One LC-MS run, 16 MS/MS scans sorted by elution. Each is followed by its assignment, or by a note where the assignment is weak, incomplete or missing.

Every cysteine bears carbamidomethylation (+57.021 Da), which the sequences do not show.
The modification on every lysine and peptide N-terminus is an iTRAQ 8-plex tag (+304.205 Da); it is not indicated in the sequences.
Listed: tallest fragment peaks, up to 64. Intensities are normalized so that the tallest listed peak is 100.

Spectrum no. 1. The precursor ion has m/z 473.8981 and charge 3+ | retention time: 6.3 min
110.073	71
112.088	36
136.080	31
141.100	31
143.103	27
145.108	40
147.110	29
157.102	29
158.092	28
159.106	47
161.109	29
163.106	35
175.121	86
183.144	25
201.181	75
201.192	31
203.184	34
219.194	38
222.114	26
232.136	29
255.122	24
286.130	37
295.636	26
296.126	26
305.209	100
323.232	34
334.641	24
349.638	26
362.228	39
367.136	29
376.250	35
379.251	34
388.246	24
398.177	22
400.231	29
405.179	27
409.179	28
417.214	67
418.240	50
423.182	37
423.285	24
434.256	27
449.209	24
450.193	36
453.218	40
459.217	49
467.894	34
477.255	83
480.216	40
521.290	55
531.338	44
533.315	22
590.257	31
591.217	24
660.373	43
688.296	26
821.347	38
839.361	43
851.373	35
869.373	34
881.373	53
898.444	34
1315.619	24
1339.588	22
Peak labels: nothing assigned
Leading candidate: unassigned

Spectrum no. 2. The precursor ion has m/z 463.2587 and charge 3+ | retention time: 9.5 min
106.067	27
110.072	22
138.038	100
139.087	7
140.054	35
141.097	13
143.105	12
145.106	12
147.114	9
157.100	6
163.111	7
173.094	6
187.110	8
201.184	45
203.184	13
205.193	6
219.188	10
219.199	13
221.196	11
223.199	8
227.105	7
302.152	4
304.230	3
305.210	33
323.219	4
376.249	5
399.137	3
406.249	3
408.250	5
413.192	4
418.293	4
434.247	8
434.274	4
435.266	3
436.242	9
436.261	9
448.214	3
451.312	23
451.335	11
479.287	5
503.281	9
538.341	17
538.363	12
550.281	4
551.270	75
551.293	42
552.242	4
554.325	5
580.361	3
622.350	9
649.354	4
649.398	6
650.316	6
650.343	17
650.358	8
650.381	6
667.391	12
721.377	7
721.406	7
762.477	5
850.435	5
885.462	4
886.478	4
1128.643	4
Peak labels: 305.210 intact tag; 408.250 a1; 436.261 b1; 451.312 y1; 538.341 y2; 551.270 b2; 622.350 a3; 650.343 b3; 650.358 y3-NH3; 667.391 y3; 721.377 b4; 721.406 y4-NH3; 850.435 b5
Leading candidate: MDVAESK 0.90
Formula: C45[13C]14H102N14[15N]2O19S; Bond coverage: 6 of 6

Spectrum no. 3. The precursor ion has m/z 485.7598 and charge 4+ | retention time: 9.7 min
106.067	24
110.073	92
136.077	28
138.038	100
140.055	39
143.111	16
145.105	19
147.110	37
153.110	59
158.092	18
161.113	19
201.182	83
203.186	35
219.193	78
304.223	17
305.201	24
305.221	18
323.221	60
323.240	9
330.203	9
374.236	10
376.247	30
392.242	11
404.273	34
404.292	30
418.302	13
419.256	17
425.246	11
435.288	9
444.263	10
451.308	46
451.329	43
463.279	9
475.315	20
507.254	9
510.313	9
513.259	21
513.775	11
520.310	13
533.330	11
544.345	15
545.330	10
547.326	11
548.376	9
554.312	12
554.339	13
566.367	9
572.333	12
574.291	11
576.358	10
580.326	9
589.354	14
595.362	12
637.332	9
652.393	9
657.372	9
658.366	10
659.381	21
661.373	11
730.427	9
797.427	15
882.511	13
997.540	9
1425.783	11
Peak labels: nothing assigned
Leading candidate: no confident match

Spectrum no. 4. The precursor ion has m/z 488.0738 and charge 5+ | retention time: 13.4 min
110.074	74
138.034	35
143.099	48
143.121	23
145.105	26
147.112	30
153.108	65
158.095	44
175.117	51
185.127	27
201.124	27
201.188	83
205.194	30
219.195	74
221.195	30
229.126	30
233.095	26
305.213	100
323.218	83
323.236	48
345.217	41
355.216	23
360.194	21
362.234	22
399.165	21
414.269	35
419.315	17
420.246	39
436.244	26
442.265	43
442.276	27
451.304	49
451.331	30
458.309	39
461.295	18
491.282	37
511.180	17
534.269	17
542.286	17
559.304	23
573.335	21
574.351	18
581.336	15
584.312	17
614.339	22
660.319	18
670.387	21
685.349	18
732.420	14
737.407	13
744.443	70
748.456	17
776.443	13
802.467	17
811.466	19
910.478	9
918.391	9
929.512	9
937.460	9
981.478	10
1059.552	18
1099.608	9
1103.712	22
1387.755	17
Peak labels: nothing assigned
Leading candidate: no reliable match

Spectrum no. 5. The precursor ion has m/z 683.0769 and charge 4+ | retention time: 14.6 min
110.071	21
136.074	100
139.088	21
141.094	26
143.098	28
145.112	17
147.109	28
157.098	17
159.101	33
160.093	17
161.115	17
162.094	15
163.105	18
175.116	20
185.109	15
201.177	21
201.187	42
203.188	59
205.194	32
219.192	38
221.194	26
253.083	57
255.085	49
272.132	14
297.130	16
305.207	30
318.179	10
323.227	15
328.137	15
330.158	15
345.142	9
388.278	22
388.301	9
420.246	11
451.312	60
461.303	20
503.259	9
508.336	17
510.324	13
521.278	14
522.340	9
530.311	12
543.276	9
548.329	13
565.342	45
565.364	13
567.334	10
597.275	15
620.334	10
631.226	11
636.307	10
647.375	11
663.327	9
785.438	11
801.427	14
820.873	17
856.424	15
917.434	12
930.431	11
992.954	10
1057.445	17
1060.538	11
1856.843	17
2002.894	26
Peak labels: nothing assigned
Leading candidate: unassigned

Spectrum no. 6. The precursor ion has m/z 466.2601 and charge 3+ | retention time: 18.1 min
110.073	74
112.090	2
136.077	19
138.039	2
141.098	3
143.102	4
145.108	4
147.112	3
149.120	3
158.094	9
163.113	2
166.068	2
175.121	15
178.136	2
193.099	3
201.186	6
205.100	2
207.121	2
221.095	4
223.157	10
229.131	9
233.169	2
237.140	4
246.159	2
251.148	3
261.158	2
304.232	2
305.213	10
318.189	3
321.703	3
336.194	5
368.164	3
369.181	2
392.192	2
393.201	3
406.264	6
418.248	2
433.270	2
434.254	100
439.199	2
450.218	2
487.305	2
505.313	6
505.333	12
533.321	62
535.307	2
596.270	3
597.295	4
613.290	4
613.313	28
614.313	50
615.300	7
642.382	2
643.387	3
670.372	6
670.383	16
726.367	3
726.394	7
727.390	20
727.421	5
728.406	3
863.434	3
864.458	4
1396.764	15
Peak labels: nothing assigned
Leading candidate: no reliable match

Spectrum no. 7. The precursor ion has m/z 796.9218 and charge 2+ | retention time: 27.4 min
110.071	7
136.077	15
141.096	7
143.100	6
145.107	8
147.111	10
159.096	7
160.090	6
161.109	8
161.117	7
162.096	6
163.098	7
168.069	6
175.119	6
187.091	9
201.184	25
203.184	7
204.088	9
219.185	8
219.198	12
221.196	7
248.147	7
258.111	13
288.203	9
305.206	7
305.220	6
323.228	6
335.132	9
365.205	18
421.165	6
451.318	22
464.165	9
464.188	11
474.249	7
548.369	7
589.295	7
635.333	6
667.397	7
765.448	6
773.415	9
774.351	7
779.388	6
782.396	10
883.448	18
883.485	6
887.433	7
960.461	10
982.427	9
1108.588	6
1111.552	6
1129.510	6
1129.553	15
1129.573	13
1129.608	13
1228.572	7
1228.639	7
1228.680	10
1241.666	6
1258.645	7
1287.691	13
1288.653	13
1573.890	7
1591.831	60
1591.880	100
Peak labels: nothing assigned
Leading candidate: none found

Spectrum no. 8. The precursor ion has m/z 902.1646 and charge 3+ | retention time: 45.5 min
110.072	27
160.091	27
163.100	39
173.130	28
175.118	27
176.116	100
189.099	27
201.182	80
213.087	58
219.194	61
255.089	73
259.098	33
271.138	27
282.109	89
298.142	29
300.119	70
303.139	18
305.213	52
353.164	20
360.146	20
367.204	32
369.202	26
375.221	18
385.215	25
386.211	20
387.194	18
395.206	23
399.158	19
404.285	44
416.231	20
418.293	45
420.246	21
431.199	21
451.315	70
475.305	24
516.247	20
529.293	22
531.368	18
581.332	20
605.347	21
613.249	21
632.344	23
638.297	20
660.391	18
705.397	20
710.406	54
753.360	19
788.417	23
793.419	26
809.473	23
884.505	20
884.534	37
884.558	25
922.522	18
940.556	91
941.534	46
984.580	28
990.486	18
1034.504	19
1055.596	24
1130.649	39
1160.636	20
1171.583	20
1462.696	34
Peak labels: nothing assigned
Leading candidate: none found

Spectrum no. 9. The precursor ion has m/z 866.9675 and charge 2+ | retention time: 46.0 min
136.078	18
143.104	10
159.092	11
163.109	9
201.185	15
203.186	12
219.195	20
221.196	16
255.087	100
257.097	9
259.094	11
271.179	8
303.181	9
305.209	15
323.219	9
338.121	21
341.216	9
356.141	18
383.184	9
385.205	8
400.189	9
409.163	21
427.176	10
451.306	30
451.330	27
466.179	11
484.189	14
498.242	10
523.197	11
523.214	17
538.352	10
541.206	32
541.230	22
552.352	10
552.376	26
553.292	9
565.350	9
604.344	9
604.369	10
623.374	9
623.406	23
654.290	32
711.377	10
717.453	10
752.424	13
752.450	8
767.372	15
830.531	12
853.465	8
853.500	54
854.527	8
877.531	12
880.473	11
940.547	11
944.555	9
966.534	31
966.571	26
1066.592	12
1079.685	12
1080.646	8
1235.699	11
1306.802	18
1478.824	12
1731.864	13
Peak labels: nothing assigned
Leading candidate: no peptide assigned

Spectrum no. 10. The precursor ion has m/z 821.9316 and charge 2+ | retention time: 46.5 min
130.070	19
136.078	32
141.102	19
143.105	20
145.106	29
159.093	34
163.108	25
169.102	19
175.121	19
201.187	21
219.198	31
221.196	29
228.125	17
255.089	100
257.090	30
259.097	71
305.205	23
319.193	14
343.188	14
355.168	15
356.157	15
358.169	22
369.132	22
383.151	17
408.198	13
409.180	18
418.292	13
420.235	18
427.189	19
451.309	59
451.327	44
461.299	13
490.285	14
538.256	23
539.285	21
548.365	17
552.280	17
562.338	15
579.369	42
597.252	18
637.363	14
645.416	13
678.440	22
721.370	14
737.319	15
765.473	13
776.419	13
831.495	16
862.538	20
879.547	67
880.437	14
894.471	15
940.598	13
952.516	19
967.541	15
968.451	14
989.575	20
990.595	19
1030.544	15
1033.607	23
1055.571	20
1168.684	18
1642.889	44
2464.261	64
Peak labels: nothing assigned
Leading candidate: no confident match

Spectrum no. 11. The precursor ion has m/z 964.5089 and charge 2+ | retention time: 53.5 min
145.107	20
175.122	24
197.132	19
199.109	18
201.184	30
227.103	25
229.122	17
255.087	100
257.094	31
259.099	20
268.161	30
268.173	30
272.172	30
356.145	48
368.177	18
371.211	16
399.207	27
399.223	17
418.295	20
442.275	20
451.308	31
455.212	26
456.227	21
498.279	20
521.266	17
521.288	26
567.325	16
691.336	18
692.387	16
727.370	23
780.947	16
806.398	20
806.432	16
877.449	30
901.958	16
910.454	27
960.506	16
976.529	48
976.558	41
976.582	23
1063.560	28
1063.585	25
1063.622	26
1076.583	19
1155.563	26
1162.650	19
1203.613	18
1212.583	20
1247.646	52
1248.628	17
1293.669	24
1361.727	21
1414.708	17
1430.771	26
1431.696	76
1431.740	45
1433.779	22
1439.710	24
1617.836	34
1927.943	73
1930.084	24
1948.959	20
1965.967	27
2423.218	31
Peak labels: nothing assigned
Leading candidate: no confident match

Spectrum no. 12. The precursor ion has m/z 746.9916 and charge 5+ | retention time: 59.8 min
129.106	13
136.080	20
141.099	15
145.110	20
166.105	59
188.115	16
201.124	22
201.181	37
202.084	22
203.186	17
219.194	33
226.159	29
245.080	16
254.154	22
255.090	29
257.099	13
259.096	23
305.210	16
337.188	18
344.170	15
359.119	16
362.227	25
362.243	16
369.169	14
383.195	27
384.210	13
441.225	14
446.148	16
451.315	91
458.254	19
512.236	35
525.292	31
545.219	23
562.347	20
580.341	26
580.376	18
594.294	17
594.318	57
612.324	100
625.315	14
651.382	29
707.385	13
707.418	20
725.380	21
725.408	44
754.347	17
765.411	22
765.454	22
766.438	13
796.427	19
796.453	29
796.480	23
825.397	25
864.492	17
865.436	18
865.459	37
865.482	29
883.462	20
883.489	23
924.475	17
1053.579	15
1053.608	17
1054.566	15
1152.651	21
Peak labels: nothing assigned
Leading candidate: unknown

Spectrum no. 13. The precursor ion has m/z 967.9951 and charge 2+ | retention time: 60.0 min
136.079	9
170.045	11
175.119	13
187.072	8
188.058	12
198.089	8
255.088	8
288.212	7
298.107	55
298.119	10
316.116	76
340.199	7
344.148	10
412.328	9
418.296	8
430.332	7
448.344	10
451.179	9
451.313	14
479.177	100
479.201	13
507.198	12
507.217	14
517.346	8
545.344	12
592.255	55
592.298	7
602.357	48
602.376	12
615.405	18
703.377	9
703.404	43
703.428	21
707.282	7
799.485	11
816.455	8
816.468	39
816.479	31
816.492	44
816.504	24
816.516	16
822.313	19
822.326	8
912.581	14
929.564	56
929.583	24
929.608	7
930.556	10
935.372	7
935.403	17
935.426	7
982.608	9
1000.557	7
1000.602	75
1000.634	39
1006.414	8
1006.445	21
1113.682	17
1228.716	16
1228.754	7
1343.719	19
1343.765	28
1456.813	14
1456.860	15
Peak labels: nothing assigned
Leading candidate: none found

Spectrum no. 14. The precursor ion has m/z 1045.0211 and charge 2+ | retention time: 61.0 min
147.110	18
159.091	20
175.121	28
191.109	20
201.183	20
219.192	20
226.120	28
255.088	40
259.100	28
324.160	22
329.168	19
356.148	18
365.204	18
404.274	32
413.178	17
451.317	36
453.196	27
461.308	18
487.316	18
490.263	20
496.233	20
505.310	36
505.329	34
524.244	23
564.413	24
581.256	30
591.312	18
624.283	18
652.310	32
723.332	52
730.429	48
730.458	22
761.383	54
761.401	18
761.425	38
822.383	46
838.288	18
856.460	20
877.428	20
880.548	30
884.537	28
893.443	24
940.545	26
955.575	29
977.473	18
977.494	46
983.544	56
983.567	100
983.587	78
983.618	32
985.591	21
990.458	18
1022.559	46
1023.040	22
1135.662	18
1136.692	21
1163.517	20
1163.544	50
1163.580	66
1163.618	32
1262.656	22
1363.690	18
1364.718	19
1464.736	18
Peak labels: nothing assigned
Leading candidate: unknown

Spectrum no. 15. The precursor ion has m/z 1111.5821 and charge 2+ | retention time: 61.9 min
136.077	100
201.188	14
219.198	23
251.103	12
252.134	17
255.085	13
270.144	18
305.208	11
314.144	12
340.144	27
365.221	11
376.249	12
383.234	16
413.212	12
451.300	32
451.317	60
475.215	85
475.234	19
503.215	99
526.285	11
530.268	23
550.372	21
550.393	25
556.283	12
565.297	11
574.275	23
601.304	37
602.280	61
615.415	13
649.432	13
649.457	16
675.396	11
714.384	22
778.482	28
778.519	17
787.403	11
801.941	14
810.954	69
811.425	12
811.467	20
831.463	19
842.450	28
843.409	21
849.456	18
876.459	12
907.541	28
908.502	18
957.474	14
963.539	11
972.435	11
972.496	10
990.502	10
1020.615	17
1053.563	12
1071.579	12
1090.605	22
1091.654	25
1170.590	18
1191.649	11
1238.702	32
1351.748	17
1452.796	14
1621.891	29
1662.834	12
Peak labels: nothing assigned
Leading candidate: none found

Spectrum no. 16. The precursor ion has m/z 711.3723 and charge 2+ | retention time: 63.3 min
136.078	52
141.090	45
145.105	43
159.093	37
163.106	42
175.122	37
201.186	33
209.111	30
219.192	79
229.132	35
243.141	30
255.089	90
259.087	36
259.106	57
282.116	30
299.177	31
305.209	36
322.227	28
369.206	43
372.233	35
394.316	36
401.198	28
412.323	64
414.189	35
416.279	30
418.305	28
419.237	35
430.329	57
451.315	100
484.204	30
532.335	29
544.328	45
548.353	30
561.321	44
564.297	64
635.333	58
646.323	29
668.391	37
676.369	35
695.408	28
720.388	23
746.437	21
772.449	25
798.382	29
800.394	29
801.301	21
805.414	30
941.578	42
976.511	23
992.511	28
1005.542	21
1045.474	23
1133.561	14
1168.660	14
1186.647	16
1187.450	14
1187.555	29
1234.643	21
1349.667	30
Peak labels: nothing assigned
Leading candidate: no peptide assigned

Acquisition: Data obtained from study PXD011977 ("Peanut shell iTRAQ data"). Sample species: Arachis hypogaea. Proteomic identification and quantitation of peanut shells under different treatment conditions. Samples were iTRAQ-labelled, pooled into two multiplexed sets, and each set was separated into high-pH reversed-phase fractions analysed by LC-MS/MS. Experimental condition: run type: fraction series; material: shell; extract: high-pH reversed-phase peptide fraction; itraq channels: mixed treatment conditions. The proteins had been digested by trypsin. The experiment used TripleTOF 5600 as its mass spectrometer.